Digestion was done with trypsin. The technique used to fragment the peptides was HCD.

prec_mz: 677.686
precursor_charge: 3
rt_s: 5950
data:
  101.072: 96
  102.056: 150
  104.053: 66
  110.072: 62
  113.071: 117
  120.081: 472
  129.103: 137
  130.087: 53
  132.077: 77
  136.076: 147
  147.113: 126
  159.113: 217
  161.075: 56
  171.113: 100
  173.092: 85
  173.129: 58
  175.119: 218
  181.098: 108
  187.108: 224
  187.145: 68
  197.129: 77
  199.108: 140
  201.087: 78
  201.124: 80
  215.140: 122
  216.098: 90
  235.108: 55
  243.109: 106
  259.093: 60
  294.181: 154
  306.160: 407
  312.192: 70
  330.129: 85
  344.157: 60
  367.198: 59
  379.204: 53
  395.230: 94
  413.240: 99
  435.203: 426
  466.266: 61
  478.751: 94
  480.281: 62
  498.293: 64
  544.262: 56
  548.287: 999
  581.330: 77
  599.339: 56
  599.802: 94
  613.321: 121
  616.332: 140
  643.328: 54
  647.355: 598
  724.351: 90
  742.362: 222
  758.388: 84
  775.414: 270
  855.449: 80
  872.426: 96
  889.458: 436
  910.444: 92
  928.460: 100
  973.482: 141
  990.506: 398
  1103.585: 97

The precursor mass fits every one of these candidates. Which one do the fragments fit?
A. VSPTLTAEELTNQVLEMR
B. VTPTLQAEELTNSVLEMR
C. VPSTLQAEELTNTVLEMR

Answer: A

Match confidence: 99%
Fragment ions:
175.119,y1
306.160,y2
435.203,y3
548.287,y4
647.355,y5
775.414,y6
889.458,y7
990.506,y8
1103.585,y9
187.108,b2
498.293,b5
599.339,b6
928.460,b9
758.388,y6-17
379.204,y6-18^2
872.426,y7-17
973.482,y8-17
367.198,b4-18
480.281,b5-18
581.330,b6-18
159.113,a2
171.113,PT-28 internal
173.092,TA internal
181.098,PT-18 internal
187.145,TL-28 internal
197.129,TL-18 internal
199.108,PT internal
201.087,AE internal
215.140,TL internal
216.098,TN internal
243.109,NQ internal
259.093,EE internal
294.181,PTL-18 internal
312.192,PTL internal
330.129,AEE internal
344.157,TNQ internal
413.240,PTLT internal
613.321,PTLTAE internal
101.072,Imm-Q
102.056,Imm-E
104.053,Imm-M